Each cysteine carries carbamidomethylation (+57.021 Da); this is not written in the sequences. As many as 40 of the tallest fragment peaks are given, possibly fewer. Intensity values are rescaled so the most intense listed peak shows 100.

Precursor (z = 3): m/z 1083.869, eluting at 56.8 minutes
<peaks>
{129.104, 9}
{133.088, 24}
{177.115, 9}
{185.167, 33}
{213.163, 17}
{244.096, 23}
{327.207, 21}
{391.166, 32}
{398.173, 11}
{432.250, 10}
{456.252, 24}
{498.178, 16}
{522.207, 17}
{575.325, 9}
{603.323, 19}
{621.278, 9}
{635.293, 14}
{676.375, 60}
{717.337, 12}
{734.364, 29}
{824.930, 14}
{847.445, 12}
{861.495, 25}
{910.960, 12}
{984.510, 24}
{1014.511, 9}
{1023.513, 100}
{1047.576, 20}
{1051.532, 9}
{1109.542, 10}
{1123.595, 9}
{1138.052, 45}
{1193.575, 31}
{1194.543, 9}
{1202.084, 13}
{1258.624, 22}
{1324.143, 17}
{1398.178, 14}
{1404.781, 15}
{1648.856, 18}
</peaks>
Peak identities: y4 (432.250), y6 +PF (676.375), y8 +GK (861.495), y9 +W (1047.576), y16 (1648.856), y16++ (824.930), y18++ +GN[+0.9840] (910.960), y20++ +PQ (1023.513), y22++ +GD (1109.542), y23++ +G (1138.052), y24++ +Q (1202.084), y25++ +I (1258.624), y26++ +M (1324.143), b2 +VI (213.163), b3 +N (327.207), b4 +E (456.252), b5 +F (603.323), b6 +M (734.364), b7 +I (847.445), y1-H2O (129.104), y24-NH3++ (1193.575), b6-NH3 (717.337), a2 (185.167), a5 (575.325), internal NE (244.096), internal NEF (391.166), internal GDPQ (398.173), internal NEFM (522.207)
Peptide call: VINEFMIQGGDPQGN[+0.9840]GTGGESIWGKPFGVEK
Match probability: 0.95
Modified residues: deamidation on N15; Theoretical neutral mass: 3248.5448 Da; Share of listed intensity explained: 81%; Bonds covered: 15 of 30; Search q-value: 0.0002; Measured neutral mass: 3248.585 Da

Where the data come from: The sample: material: bacterial cells; medium: meat simulation medium; time: exponential growth phase. The peptides result from digestion with trypsin. Peptides were fragmented with HCD and the spectra were recorded on Q Exactive HF-X.